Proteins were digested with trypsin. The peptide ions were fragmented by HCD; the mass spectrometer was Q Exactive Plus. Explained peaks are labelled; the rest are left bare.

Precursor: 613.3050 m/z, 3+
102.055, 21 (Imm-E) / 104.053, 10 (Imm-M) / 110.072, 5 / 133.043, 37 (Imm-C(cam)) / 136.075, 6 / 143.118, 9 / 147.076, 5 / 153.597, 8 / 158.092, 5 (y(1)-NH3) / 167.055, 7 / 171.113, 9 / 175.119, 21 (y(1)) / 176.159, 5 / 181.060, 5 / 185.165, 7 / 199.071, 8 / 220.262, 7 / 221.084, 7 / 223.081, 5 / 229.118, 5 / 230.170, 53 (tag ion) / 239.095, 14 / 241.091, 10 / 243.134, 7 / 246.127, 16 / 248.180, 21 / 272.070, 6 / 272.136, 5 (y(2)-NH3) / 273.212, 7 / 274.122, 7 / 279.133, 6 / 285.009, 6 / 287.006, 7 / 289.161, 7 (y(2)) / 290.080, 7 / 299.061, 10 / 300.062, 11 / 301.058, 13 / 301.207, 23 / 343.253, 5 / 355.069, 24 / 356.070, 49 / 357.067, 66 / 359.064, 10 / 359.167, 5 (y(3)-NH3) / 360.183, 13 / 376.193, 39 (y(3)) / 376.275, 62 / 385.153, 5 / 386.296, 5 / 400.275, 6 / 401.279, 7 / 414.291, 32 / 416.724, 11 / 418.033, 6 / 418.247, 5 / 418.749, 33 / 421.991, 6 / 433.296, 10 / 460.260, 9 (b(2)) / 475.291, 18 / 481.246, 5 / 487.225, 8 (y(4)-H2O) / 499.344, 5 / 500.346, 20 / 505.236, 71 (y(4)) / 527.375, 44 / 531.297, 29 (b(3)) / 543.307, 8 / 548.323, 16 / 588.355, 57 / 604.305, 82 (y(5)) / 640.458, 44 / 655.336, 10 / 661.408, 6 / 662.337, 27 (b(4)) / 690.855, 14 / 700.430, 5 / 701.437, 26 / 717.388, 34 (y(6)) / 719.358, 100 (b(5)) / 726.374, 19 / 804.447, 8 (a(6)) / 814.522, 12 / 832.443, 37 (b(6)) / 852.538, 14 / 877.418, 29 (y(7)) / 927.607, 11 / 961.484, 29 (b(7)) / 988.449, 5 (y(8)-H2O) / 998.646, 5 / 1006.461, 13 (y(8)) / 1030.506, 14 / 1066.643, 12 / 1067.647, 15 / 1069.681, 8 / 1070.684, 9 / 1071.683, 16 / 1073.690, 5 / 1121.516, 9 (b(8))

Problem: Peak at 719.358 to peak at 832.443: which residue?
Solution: Gap: 113.085 | Match: leucine or isoleucine (L/I) | Residue mass: 113.084

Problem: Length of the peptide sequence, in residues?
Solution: 14 residues in total.

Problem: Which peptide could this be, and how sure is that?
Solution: (tmt)-TEAMGLEC(cam)LVESNR, 0.99

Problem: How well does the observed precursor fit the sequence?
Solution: Using the theoretical m/z of 613.3044, one obtains an error of +1.0 ppm.